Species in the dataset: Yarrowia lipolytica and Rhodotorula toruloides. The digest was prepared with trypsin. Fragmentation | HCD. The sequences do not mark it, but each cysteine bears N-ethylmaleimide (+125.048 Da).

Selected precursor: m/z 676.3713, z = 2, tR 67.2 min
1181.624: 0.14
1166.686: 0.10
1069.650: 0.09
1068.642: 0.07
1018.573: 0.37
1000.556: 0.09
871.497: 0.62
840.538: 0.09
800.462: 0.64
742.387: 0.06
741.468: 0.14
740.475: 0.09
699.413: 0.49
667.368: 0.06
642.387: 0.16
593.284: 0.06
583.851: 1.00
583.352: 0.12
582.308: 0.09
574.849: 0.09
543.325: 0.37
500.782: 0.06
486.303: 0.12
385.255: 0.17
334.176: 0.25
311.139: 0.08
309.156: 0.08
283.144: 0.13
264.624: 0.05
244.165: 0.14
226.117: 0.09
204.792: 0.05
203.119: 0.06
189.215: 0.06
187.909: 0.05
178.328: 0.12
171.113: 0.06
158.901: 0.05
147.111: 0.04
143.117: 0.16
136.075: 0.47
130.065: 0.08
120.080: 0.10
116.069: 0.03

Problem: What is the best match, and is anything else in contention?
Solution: GIYFATGVGTPLR
Chance of being right: 99%

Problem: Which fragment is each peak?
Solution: Imm-F = 120.080, Imm-Y = 136.075, a2 = 143.117, b2 = 171.113, int YF-CO = 283.144, int YF = 311.139, b3 = 334.176, y3 = 385.255, y4 = 486.303, y10-H2O^2+ = 500.782, y5 = 543.325, y11-H2O^2+ = 582.308, y6 = 642.387, parent-H2O^2+ = 667.368, y7 = 699.413, y8 = 800.462, y9 = 871.497, y10-H2O = 1000.556, y10 = 1018.573, y11 = 1181.624

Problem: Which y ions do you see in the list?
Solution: y3, y4, y5, y6, y7, y8, y9, y10 and y11.